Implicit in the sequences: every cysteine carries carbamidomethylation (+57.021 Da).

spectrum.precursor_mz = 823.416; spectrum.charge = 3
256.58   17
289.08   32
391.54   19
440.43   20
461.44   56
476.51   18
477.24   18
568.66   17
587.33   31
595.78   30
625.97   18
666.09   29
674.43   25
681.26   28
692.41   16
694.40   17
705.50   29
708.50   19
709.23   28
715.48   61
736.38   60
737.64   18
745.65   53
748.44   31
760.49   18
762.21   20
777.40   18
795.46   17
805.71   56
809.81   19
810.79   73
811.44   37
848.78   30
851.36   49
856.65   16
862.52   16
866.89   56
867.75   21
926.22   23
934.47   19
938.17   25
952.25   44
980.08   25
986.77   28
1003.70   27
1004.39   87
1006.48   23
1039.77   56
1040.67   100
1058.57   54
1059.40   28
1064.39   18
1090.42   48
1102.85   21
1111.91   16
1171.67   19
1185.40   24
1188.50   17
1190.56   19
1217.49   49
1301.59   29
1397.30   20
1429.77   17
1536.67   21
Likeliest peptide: LKGILGYVEEDLVSTDFQGDNR (99%)
Chemical formula: C108H170N28O38; Theoretical neutral mass: 2467.2231 Da; Explained intensity: 36%; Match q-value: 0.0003; Observed mass: 2467.226 Da
Peak identities: y2 (289.08), y4 (461.44), b12++ (666.09), b13++ (715.48), y6 (736.38), b7 (745.65), y13++ (748.44), b15++ (809.81), y7 (851.36), y15++ (862.52), b16++ (866.89), y8-H2O (934.47), y8 (952.25), b18++ (1004.39), b20++ (1090.42), b11 (1217.49), b13 (1429.77)

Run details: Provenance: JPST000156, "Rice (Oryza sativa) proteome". Sample source (organism): Oryza sativa. Sample details: material: undifferentiated cultured cells; extract: tryptic digest. Proteolysis was carried out with trypsin. The mass spectrometer was LTQ Orbitrap. Fragment m/z values are accurate only to about 0.5.